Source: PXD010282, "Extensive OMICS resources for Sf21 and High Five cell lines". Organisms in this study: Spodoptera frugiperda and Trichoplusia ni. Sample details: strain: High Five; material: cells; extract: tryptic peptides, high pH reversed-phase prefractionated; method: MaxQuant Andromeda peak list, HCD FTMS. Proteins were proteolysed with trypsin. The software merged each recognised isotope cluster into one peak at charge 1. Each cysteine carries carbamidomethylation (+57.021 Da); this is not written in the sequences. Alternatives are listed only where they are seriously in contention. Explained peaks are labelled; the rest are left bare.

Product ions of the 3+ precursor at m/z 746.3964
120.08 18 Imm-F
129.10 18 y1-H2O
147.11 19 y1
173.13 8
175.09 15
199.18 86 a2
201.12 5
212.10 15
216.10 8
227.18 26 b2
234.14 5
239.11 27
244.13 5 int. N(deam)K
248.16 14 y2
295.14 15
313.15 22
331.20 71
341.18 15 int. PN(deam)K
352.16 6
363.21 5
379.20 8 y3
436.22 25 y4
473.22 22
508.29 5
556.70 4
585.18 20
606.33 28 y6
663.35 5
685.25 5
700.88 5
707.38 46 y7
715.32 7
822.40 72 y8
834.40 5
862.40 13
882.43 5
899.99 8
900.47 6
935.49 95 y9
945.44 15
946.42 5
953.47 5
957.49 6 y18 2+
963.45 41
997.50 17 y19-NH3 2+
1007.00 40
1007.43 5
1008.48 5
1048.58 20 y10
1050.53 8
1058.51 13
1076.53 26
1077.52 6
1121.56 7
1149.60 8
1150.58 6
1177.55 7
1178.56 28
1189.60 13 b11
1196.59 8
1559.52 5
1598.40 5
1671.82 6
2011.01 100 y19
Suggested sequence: IIPN(deam)KSEGTFTIIDTGIGMTK (prob. 0.45)
Neutral mass: 2236.167 Da